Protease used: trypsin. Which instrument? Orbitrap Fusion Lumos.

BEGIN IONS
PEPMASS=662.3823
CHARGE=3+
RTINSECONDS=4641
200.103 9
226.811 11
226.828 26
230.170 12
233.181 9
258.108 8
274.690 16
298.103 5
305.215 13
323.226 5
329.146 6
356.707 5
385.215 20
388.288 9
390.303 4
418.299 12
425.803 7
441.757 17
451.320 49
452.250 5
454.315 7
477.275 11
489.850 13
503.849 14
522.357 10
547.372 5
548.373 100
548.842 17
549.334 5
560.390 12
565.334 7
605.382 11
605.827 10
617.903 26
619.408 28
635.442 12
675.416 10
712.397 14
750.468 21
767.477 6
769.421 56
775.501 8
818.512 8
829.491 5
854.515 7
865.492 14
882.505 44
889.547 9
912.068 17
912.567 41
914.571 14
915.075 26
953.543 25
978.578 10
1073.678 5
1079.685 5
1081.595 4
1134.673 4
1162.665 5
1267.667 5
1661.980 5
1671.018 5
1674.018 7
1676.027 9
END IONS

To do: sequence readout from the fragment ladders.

The precursor is at m/z 662.3823, its charge is 3+, and its neutral mass is 1984.125 Da.

y series (read from the C-terminus; start 19.018, water plus a proton):
y1 451.320: +432.302 = K(+304.21)
y2 548.373: +97.053 = P
y3 619.408: +71.035 = A
y? 775.501: +156.093 = a gap (could be R, or G + V, in either order)
What is left from the last y ion to MH+: 1209.63 = a gap, left open

b series, read from the N-terminus, starting from a proton (1.007):
b1 452.250: +451.243 = M(+15.99) with the terminal +304.21
b2 565.334: +113.084 = L/I
b3 712.397: +147.063 = F
b4 769.421: +57.024 = G
b5 882.505: +113.084 = L/I
b6 953.543: +71.038 = A
b7 1081.595: +128.052 = Q
b? 1267.667: +186.072 = a gap (could be W, or A + D, or E + G, in either order)

b 1081.595 plus y 775.501 differs from the neutral mass plus two protons by 129.04 = E
b 1267.667 plus y 775.501 differs from the neutral mass plus two protons by 57.03 = G
b 1267.667 plus y 619.408 differs from the neutral mass plus two protons by 99.06 = V

The match is (tmtpro)-M(ox)LFGLAQEGVAPK(tmtpro) (calculated mass 1984.131 Da). Caveat: nothing in these steps tells L from I.

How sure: 0.99
Fragment annotation:
- 274.690: y2^2+
- 305.215: whole tag
- 329.146: internal-AQE
- 451.320: y1
- 452.250: b1
- 548.373: y2
- 565.334: b2
- 619.408: y3
- 712.397: b3
- 769.421: b4
- 775.501: y5
- 818.512: b5-CH4SO
- 854.515: a5
- 882.505: b5
- 889.547: b6-CH4SO
- 953.543: b6
- 1081.595: b7
- 1267.667: b9